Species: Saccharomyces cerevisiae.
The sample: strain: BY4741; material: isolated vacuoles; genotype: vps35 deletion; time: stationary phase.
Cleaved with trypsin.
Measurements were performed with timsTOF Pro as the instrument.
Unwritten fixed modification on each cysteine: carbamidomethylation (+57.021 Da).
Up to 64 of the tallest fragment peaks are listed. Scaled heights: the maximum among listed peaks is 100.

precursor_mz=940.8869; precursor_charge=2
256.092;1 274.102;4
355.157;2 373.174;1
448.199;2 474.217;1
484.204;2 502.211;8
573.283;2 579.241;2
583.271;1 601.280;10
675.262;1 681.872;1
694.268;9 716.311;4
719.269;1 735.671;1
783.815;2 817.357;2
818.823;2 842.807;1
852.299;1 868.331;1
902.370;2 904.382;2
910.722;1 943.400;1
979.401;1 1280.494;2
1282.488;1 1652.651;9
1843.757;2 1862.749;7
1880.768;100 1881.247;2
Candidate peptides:
  LDSGEVDADGDIDMGEDK - confident
Modifications: none
Elemental formula: C74H117N19O36S
Bond coverage: 9 of 17
Protein match: DNA polymerase epsilon subunit D (DPB4, Q04603)
Residues the ladder does not order: L1-D2, S3-G4, A8-D9, G10-I12, G15-K18
Labelled peaks:
256.092,int(SGE-H2O)
274.102,int(SGE)
355.157,b4-H2O
373.174,b4
448.199,y4
474.217,a5
484.204,b5-H2O
502.211,b5
573.283,a6
579.241,y5
583.271,b6-H2O
601.280,b6
694.268,y6
716.311,b7
902.370,b9
979.401,y9
1280.494,y12
1652.651,y16
1880.768,precursor